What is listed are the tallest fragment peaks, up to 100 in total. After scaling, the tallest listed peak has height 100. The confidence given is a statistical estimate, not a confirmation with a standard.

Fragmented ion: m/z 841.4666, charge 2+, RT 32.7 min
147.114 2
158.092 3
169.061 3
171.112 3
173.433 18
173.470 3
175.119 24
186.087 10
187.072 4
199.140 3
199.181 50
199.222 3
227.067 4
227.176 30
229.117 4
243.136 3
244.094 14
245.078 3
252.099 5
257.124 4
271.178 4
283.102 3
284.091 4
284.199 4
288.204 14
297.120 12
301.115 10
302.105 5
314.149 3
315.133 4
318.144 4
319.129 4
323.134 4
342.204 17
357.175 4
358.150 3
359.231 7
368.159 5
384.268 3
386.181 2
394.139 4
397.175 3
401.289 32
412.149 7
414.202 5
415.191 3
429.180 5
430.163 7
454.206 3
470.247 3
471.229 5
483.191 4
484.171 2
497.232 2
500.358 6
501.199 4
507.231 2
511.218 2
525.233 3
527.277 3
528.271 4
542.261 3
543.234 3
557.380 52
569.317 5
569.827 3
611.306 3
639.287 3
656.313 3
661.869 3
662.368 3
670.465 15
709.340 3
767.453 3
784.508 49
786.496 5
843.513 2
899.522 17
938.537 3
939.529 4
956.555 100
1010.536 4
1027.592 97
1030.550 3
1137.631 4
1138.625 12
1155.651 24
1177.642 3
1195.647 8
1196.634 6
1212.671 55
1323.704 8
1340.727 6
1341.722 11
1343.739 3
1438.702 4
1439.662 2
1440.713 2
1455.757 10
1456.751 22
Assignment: LLDQGQAGDNIGVLLR (prob. 99%)
Theoretical neutral mass: 1680.9159 Da
Explained intensity: 70%
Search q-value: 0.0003
Observed mass: 1680.919 Da
Order not fixed by the main ion series: G8-D9
Identified fragments: 158.092 [y1-NH3], 171.112 [int. IG], 175.119 [y1], 186.087 [int. QG], 199.181 [a2], 227.176 [b2], 244.094 [int. DQ], 257.124 [int. GQA], 271.178 [y2-NH3], 288.204 [y2], 301.115 [int. DQG], 314.149 [int. QGQ], 342.204 [b3], 357.175 [int. LDQ], 401.289 [y3], 414.202 [int. LDQG], 500.358 [y4], 557.380 [y5], 661.869 [y13-H2O^2], 662.368 [y13-H2O^2 13C], 670.465 [y6], 784.508 [y7], 938.537 [y9-H2O], 939.529 [y9-NH3], 956.555 [y9], 1027.592 [y10], 1137.631 [y11-H2O], 1138.625 [y11-NH3], 1155.651 [y11], 1195.647 [y12-NH3], 1212.671 [y12], 1323.704 [y13-NH3], 1340.727 [y13], 1455.757 [y14]

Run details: Organism of origin: Fusobacterium nucleatum subsp. nucleatum ATCC 23726. The digestion used trypsin. Instrument: Orbitrap Fusion (fragmentation by HCD).